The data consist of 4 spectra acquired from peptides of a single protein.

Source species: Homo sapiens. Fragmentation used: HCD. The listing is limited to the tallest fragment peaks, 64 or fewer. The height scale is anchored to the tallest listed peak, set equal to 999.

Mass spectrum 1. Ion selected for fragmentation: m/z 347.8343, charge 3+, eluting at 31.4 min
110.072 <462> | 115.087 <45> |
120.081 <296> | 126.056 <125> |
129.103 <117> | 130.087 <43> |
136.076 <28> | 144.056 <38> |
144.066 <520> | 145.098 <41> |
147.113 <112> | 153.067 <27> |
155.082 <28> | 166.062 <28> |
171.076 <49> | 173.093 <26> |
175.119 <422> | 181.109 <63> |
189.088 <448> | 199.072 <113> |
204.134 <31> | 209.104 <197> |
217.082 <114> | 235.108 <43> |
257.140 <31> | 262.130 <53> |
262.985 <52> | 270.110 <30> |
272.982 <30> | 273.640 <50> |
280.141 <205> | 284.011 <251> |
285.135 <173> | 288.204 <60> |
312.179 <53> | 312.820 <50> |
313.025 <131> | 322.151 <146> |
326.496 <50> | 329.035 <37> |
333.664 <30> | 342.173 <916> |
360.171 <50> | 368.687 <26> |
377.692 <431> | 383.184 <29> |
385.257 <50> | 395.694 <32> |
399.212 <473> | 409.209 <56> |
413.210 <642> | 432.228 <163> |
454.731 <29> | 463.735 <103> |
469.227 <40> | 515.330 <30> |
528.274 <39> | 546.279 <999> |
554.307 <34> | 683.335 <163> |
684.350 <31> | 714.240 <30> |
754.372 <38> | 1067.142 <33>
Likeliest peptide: DTAAHFSHR
How sure: 0.99
Fragment annotation:
175.119: y(1)
312.179: y(2)
399.212: y(3)
546.279: y(4)
683.335: y(5)
342.173: y(5) 2+
754.372: y(6)
377.692: y(6) 2+
413.210: y(7) 2+
463.735: y(8) 2+
217.082: b(2)
528.274: y(4)-H2O
368.687: y(6)-H2O 2+
454.731: y(8)-H2O 2+
199.072: b(2)-H2O
270.110: b(3)-H2O
189.088: a(2)
145.098: internal TA-CO
155.082: internal TA-H2O
173.093: internal TA
181.109: internal AH-CO
209.104: internal AH
235.108: internal FS
257.140: internal HF-CO
280.141: internal AAH
285.135: internal HF
110.072: immonium H
120.081: immonium F

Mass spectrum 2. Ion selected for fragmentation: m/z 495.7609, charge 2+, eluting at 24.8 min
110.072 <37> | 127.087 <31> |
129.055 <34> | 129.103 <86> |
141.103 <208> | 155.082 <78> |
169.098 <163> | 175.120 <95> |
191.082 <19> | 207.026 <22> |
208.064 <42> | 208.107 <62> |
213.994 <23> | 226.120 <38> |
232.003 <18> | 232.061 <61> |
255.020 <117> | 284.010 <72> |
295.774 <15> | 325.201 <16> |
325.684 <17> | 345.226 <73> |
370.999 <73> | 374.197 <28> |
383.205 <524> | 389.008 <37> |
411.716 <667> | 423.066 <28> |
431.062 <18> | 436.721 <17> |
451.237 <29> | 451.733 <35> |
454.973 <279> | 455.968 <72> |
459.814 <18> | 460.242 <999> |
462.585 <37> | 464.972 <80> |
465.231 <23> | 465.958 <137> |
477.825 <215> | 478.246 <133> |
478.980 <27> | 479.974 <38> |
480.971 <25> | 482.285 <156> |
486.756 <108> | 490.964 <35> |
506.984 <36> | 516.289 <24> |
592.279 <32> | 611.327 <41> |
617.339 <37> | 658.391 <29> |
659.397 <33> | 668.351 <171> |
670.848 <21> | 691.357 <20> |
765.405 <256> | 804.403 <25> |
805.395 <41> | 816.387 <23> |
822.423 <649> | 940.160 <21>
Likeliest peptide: APGPGEHGLR
How sure: 0.99
Fragment annotation:
175.120: y(1)
345.226: y(3)
482.285: y(4)
611.327: y(5)
668.351: y(6)
765.405: y(7)
383.205: y(7) 2+
822.423: y(8)
411.716: y(8) 2+
460.242: y(9) 2+
169.098: b(2)
226.120: b(3)
374.197: y(7)-H2O 2+
805.395: y(8)-NH3
451.237: y(9)-H2O 2+
451.733: y(9)-NH3 2+
208.107: b(3)-H2O
141.103: a(2)
486.756: parent-H2O 2+
127.087: internal PG-CO
155.082: internal PG
110.072: immonium H

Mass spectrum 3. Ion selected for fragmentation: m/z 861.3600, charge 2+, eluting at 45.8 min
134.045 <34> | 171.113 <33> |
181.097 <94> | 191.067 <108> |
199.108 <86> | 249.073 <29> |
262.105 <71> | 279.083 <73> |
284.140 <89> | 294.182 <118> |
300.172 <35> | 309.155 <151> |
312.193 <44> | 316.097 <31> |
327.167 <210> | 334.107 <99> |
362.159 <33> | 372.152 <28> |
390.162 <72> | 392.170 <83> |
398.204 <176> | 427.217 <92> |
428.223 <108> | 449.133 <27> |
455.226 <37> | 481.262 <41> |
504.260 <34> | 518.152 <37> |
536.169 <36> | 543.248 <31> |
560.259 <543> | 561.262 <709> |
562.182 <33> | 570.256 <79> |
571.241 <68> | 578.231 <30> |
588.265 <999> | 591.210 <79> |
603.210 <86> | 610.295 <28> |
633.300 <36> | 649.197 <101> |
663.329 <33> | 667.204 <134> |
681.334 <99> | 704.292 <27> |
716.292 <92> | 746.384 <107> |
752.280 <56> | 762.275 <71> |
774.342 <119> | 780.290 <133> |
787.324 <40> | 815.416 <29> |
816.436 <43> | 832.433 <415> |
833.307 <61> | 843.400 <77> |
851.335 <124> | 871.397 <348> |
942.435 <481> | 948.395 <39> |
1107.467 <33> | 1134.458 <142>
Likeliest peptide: SDGEM[+15.9949]MIAPWPTQAGD
How sure: 0.98
Fragment annotation:
134.045: y(1)
191.067: y(2)
262.105: y(3)
390.162: y(4)
588.265: y(6)
774.342: y(7)
871.397: y(8)
942.435: y(9)
536.169: b(5)
667.204: b(6)
780.290: b(7)
851.335: b(8)
948.395: b(9)
1134.458: b(10)
372.152: y(4)-H2O
570.256: y(6)-H2O
571.241: y(6)-NH3
518.152: b(5)-H2O
603.210: b(6)-CH4SO
649.197: b(6)-H2O
716.292: b(7)-CH4SO
762.275: b(7)-H2O
833.307: b(8)-H2O
171.113: internal PT-CO
181.097: internal PT-H2O
199.108: internal PT
279.083: internal M[+15.9949]M
284.140: internal PW
309.155: internal PTQ-H2O
316.097: internal GEM[+15.9949]-H2O
327.167: internal PTQ
334.107: internal GEM[+15.9949]
392.170: internal M[+15.9949]MI
398.204: internal PTQA
449.133: internal DGEM[+15.9949]
455.226: internal PTQAG
681.334: internal PWPTQA

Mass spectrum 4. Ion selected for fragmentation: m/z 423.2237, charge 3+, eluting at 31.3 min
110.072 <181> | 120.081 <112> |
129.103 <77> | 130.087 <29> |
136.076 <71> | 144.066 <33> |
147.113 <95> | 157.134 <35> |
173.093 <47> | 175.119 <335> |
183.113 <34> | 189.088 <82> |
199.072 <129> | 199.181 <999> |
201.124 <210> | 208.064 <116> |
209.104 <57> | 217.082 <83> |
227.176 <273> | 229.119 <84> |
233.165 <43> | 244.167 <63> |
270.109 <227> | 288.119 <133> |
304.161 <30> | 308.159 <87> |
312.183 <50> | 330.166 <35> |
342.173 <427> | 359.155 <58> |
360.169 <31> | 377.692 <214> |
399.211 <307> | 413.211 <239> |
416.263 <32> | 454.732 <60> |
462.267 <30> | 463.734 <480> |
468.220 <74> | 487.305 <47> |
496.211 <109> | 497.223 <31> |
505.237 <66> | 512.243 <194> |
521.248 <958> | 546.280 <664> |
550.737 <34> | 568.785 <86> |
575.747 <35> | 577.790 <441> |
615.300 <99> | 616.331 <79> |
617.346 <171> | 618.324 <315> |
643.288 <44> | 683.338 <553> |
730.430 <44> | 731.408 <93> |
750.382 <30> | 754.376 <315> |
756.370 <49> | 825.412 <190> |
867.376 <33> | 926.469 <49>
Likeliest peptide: LLDTAAHFSHR
How sure: 0.99
Fragment annotation:
175.119: y(1)
399.211: y(3)
546.280: y(4)
683.338: y(5)
342.173: y(5) 2+
754.376: y(6)
377.692: y(6) 2+
825.412: y(7)
413.211: y(7) 2+
926.469: y(8)
463.734: y(8) 2+
521.248: y(9) 2+
577.790: y(10) 2+
227.176: b(2)
454.732: y(8)-H2O 2+
512.243: y(9)-H2O 2+
568.785: y(10)-H2O 2+
199.181: a(2)
173.093: internal TA
189.088: internal DT-CO
199.072: internal DT-H2O
201.124: internal LD-CO
209.104: internal AH
217.082: internal DT
229.119: internal LD
270.109: internal DTA-H2O
288.119: internal DTA
330.166: internal LDT
359.155: internal DTAA
110.072: immonium H
120.081: immonium F

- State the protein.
  ATPase SWSAP1 (SWSAP1, Q6NVH7).

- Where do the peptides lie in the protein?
  LLDTAAHFSHR (118-128), DTAAHFSHR (120-128), APGPGEHGLR (172-181), SDGEMMIAPWPTQAGD (201-216).

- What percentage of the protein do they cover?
  37 of the 229 residues, or 16%.